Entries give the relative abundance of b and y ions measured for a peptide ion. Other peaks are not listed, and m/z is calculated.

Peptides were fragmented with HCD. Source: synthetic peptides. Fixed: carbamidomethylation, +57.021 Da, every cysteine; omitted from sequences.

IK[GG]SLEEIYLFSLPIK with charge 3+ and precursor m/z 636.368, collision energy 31
147.113; 10 (y1)
260.197; 4 (y2)
352.721; 2 (y6++)
356.229; 4 (b2)
357.250; 75 (y3)
407.719; 7 (b6++)
409.263; 3 (y7++)
443.261; 4 (b3)
464.261; 6 (b7++)
470.334; 15 (y4)
490.794; 3 (y8++)
545.793; 10 (b8++)
556.345; 3 (b4)
557.366; 34 (y5)
602.335; 2 (b9++)
685.388; 13 (b5)
704.434; 100 (y6)
814.430; 77 (b6)
817.518; 48 (y7)
927.515; 72 (b7)
980.582; 38 (y8)
1090.578; 29 (b8)
1203.662; 5 (b9)

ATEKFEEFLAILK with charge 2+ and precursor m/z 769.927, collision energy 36
147.113; 89 (y1)
173.092; 21 (b2)
260.197; 100 (y2)
302.135; 4 (b3)
373.281; 33 (y3)
418.195; 4 (b7++)
430.230; 11 (b4)
444.318; 44 (y4)
491.729; 6 (b8++)
548.271; 2 (b9++)
557.402; 14 (y5)
577.298; 27 (b5)
619.363; 9 (y10++)
704.471; 16 (y6)
706.341; 17 (b6)
833.513; 19 (y7)
835.383; 32 (b7)
962.556; 36 (y8)
982.452; 60 (b8)
1095.536; 18 (b9)
1109.624; 50 (y9)
1166.573; 33 (b10)
1237.719; 11 (y10)
1279.657; 4 (b11)
1366.762; 4 (y11)

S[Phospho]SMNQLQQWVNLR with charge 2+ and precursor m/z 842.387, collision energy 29
175.119; 18 (y1)
288.203; 14 (y2)
386.078; 5 (b3)
402.246; 60 (y3)
501.314; 39 (y4)
628.180; 10 (b5)
649.852; 16 (y10++)
687.394; 61 (y5)
715.372; 7 (y11++)
741.264; 6 (b6)
815.452; 69 (y6)
943.511; 100 (y7)
1056.595; 69 (y8)
1184.653; 26 (y9)
1298.696; 58 (y10)

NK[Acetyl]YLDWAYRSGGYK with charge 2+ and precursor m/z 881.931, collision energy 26
147.113; 9 (y1)
285.156; 100 (b2)
448.219; 52 (b3)
511.251; 7 (y5)
561.303; 9 (b4)
667.352; 7 (y6)
676.330; 34 (b5)
739.857; 25 (y12++)
824.910; 7 (y13++)
830.416; 33 (y7)
901.453; 38 (y8)
1087.532; 72 (y9)
1202.559; 47 (y10)
1252.611; 7 (b9)
1315.643; 64 (y11)
1478.706; 61 (y12)
1616.749; 9 (b13)

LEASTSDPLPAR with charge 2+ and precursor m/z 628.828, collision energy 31
175.119; 16 (y1)
243.134; 71 (b2)
246.156; 1 (y2)
314.171; 13 (b3)
343.209; 21 (y3)
401.203; 3 (b4)
456.293; 1 (y4)
502.251; 2 (b5)
553.346; 100 (y5)
572.286; 1 (y11++)
668.373; 9 (y6)
704.310; 2 (b7)
755.405; 21 (y7)
856.452; 22 (y8)
943.484; 32 (y9)
1011.499; 2 (b10)
1014.521; 58 (y10)
1143.564; 5 (y11)

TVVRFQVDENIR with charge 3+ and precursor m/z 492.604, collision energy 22
201.123; 13 (b2)
366.214; 3 (b6++)
402.246; 1 (y3)
531.289; 3 (y4)
588.810; 4 (y9++)
638.344; 100 (y10++)
646.315; 7 (y5)
687.878; 5 (y11++)
731.420; 3 (b6)
745.384; 4 (y6)

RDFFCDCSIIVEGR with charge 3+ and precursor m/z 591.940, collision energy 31
175.119; 5 (y1)
232.140; 18 (y2)
272.135; 3 (b2)
283.640; 4 (b4++)
287.171; 4 (y5++)
361.183; 19 (y3)
363.655; 5 (b5++)
419.204; 11 (b3)
421.169; 5 (b6++)
460.251; 57 (y4)
566.272; 25 (b4)
573.336; 100 (y5)
686.420; 24 (y6)
726.303; 14 (b5)
773.452; 22 (y7)
841.330; 24 (b6)
933.482; 4 (y8)
1001.360; 6 (b7)
1048.509; 2 (y9)
1088.392; 23 (b8)
1201.476; 13 (b9)
1314.561; 1 (b10)

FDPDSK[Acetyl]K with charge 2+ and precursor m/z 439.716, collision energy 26
147.113; 5 (y1)
263.103; 27 (b2)
308.669; 100 (y5++)
317.218; 3 (y2)
366.182; 3 (y6++)
404.250; 13 (y3)
519.277; 13 (y4)
616.330; 89 (y5)
731.357; 8 (y6)

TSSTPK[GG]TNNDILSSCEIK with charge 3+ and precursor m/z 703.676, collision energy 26
147.113; 3 (y1)
189.087; 25 (b2)
260.197; 3 (y2)
276.119; 2 (b3)
377.167; 7 (b4)
389.239; 1 (y3)
418.713; 3 (y7++)
549.270; 4 (y4)
580.763; 12 (b10++)
636.302; 13 (y5)
637.305; 7 (b11++)
697.335; 3 (y12++)
716.357; 4 (b6)
723.334; 56 (y6)
817.405; 2 (b7)
818.404; 5 (y13++)
836.418; 84 (y7)
866.930; 100 (y14++)
917.454; 11 (y15++)
931.448; 2 (b8)
949.502; 16 (y8)
960.970; 18 (y16++)
1004.486; 5 (y17++)
1064.529; 7 (y9)
1160.518; 8 (b10)
1178.572; 3 (y10)
1273.602; 3 (b11)
1292.615; 2 (y11)
1393.663; 4 (y12)

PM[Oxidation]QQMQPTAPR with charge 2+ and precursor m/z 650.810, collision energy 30
175.119; 4 (y1)
245.095; 51 (b2)
272.172; 31 (y2)
343.209; 11 (y3)
373.154; 19 (b3)
444.257; 4 (y4)
501.213; 17 (b4)
528.766; 3 (y9++)
541.309; 100 (y5)
602.284; 9 (y10++)
632.253; 10 (b5)
669.368; 35 (y6)
760.312; 16 (b6)
800.408; 44 (y7)
928.467; 35 (y8)
958.412; 1 (b8)
1029.449; 4 (b9)
1056.526; 70 (y9)
1203.561; 6 (y10)

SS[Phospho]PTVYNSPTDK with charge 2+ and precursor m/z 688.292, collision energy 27
147.113; 2 (y1)
262.140; 3 (y2)
453.138; 2 (b4)
460.240; 10 (y4)
547.272; 9 (y5)
561.277; 100 (y10++)
661.315; 16 (y6)
824.378; 68 (y7)
923.447; 18 (y8)
1024.495; 55 (y9)
1121.547; 12 (y10)

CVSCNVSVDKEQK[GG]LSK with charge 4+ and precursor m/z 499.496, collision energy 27
147.113; 2 (y1)
234.145; 4 (y2)
260.106; 4 (b2)
347.138; 5 (b3)
347.229; 2 (y3)
396.891; 1 (y9+++)
425.902; 1 (y10+++)
487.785; 4 (y7++)
507.169; 4 (b4)
545.299; 17 (y8++)
589.367; 1 (y4)
594.833; 28 (y9++)
621.212; 20 (b5)
638.349; 100 (y10++)
687.883; 4 (y11++)
717.425; 2 (y5)
720.280; 1 (b6)
744.904; 1 (y12++)
846.468; 4 (y6)
1089.590; 3 (y8)